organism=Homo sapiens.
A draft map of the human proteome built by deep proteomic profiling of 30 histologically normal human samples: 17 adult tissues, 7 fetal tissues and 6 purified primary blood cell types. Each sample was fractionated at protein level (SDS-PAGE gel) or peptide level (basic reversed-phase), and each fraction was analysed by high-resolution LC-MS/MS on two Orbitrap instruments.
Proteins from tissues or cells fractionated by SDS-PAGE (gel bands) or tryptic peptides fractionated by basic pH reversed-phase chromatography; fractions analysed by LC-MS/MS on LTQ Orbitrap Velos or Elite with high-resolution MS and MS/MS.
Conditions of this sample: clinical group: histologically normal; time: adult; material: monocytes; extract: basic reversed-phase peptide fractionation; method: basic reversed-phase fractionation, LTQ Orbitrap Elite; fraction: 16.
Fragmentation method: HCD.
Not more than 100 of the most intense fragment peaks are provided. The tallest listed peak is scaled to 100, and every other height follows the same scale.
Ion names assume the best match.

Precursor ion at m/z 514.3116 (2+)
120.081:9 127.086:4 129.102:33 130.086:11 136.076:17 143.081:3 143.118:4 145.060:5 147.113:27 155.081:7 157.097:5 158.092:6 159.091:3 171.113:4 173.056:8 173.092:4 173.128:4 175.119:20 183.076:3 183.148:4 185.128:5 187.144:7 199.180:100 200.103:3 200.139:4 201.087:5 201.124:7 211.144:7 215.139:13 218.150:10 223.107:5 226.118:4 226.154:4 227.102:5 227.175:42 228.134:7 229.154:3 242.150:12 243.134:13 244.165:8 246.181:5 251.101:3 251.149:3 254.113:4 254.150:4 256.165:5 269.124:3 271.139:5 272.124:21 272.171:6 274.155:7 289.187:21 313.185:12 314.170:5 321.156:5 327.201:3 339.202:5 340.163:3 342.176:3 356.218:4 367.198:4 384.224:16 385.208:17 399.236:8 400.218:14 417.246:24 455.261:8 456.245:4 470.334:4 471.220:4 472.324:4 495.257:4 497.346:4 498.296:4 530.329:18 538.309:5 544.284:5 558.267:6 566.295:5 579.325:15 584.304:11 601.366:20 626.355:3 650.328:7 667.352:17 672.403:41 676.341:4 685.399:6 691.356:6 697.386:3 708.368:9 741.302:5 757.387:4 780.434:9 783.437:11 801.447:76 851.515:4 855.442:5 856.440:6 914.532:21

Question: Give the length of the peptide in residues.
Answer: It has 10 residues.

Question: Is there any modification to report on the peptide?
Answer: No modification to report.

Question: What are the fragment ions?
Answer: {"y1": 147.113, "y2": 218.150, "y3": 289.187, "y4": 417.246, "y5": 530.329, "y6": 601.366, "y7": 672.403, "y8": 801.447, "y9": 914.532, "b2": 227.175, "b3": 356.218, "b5": 498.296, "y1-H2O": 129.102, "y1-NH3": 130.086, "y2-H2O": 200.139, "y2-NH3": 201.124, "y4-H2O": 399.236, "y4-NH3": 400.218, "y8-H2O": 783.437, "a2": 199.180, "int(AA)": 143.081, "int(EA-CO)": 173.092, "int(EA-H2O)": 183.076, "int(AL)": 185.128, "int(QA)": 200.103, "int(EA)": 201.087, "int(LE-CO)": 215.139, "int(LQ)": 242.150, "int(LE)": 243.134, "int(EAA-H2O)": 254.113, "int(AAL)": 256.165, "int(QAA)": 271.139, "int(EAA)": 272.124, "int(ALQ)": 313.185, "int(LEA)": 314.170, "int(AALQ)": 384.224, "int(LEAA)": 385.208}

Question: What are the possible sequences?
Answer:
1. ILEAALQAAK: very high

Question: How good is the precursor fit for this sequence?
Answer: Computed m/z 514.3109, giving +1.3 ppm error.